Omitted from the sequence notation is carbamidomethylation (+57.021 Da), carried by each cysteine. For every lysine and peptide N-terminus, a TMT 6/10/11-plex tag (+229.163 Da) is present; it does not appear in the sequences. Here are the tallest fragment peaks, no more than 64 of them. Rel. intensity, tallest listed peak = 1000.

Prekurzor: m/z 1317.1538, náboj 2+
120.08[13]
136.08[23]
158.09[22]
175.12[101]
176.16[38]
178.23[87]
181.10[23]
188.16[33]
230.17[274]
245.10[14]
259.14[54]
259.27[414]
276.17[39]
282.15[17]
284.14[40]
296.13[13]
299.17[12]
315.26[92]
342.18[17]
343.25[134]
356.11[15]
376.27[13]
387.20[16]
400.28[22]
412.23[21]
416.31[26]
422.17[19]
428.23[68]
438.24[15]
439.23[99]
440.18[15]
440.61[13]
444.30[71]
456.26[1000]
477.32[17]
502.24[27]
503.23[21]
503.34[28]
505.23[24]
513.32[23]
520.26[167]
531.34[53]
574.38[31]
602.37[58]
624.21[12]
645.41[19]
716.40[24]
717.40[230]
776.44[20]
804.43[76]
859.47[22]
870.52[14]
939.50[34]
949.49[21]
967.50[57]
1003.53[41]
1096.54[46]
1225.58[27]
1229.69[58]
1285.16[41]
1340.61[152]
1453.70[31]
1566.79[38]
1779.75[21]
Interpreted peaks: y_4-CH4SO (456.26) | whole tag (230.17) | b_5 (717.40) | y_4 (520.26) | b_10 (1340.61) | b_1 (343.25) | y_1 (175.12) | a_1 (315.26) | b_6 (804.43) | b_2 (444.30) | y_11-CH4SO (1229.69) | b_4 (602.37) | b_7 (967.50) | y_2-NH3 (259.14) | b_3 (531.34) | b_8 (1096.54) | y_9-CH4SO (1003.53) | p-CH4SO++ (1285.16) | y_2 (276.17) | b_12 (1566.79) | a_7 (939.50) | b_11 (1453.70) | a_4 (574.38) | a_3 (503.34) | b_9 (1225.58) | y_4-H2O (502.24) | a_2 (416.31) | b_3-H2O (513.32) | imm(Y) (136.08) | y_1-NH3 (158.09) | y_4-NH3 (503.23) | b_7-H2O (949.49) | a_6 (776.44) | imm(F) (120.08)
ID: LTSADSYEEDLLFATLDPM[Oxidation]TR
P(correct): 90%
Other contenders: none in contention
Modifications: oxidation on M19; Error: +5.7 ppm; Bond coverage: 15 of 20; Source protein: GTPase HflX (hflX, P94478); Protein positions: 220-240; Species: Bacillus subtilis

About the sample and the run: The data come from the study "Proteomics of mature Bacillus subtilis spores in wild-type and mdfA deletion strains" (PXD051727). Sample organism: Bacillus subtilis PY79. Conditions of this sample: strain: PY79; material: mature spores; extract: high pH reversed-phase peptide fraction; fraction: 2. The enzyme used for digestion was trypsin. Recorded on Orbitrap Fusion.